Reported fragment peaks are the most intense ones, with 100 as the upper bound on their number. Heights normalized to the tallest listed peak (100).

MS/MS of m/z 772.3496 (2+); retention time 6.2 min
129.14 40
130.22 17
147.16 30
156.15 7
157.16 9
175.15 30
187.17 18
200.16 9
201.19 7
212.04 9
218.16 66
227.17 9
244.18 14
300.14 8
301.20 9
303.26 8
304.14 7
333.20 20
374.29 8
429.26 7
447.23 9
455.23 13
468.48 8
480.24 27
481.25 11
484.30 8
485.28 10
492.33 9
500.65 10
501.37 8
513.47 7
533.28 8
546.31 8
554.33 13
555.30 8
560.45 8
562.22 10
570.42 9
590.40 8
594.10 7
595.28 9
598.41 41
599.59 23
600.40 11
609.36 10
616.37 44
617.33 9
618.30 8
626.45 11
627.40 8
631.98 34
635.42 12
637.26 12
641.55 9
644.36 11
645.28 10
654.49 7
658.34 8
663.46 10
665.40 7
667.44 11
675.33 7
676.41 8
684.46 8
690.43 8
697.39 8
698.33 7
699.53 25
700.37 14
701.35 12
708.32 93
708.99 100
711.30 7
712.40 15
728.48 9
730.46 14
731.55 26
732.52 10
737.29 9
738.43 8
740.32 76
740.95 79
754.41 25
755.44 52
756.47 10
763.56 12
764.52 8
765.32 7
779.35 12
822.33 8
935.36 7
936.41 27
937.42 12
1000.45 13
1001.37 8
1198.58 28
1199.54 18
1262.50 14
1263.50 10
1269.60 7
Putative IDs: {"RM(+15.99)KGEM(+15.99)PSDFDAK": 0.99}
Modifications: oxidation on M2 and oxidation on M6 | Formula: C63H102N18O23S2 | Mass error: +2.6 ppm | Share of listed intensity explained: 15% | Bonds covered: 6 of 12 | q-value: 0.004 | Source protein: Transketolase 1 (tktA, P27302)
Explained peaks:
147.16  y1
218.16  y2
333.20  y3
480.24  y4
595.28  y5
779.35  y7
200.16  y2-H2O
665.40  y6-NH3
129.14  a1
590.40  a5
763.56  prec-H2O^2+
481.25  y4 M+1

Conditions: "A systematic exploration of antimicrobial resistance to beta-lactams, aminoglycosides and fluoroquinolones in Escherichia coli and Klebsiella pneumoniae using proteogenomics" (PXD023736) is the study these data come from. The sample under study is from Escherichia coli. Clinical Escherichia coli and Klebsiella pneumoniae isolates were profiled by whole genome sequencing, broth microdilution susceptibility testing and shotgun proteomics to see which antimicrobial resistance proteins can be detected by LC-MS/MS and explain resistance to beta-lactams, aminoglycosides and fluoroquinolones. Protein abundances, including porins, were compared between resistant and susceptible isolates. Sample conditions: material: cell pellet; medium: Mueller-Hinton II broth; time: overnight culture. Digestion enzyme: trypsin. These are HCD spectra acquired on Orbitrap Fusion Lumos. MS2 resolution: low (0.5 m/z tolerance).